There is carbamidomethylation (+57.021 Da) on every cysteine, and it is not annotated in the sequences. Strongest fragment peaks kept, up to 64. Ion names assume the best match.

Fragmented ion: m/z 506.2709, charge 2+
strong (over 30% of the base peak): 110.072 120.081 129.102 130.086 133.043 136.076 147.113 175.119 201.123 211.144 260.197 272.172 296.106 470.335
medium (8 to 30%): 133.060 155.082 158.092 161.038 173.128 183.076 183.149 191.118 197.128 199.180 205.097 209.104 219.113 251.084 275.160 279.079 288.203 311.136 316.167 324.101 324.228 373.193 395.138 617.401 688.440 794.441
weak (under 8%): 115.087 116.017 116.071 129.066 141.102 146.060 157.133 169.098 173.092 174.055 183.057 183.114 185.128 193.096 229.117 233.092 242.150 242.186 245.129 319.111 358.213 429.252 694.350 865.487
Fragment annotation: y1 +K 147.11; y2 +L 260.20; y4 +PL 470.34; y5 +F 617.40; y6 +A 688.44; b2 +CY 324.10; b3 +A 395.14; y1-H2O 129.10; y1-NH3 130.09; y2-H2O 242.19; a1 133.04; a2 296.11; int. PL-CO 183.15; int. AF-CO 191.12; int. PL 211.14; int. AF 219.11; int. FP 245.13; int. AFP 316.17; int. PLL 324.23; int. FPL 358.21; int. AFPL 429.25; imm. F 120.08; imm. Y 136.08
Rank 1: CYAFPLLK (0.99)
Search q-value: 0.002; Measured neutral mass: 1010.527 Da; Termini: one end was not made by the enzyme; Order not fixed by the main ion series: C1-Y2, P5-L6

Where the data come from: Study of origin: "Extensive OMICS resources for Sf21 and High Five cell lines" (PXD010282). Species in the dataset: Spodoptera frugiperda and Trichoplusia ni. Sample conditions: strain: Sf21; material: cells; extract: tryptic peptides, high pH reversed-phase prefractionated; method: MaxQuant Andromeda peak list, HCD FTMS. Protein cleavage by trypsin. Processing: isotope clusters collapsed and converted to charge 1; other peaks left as measured.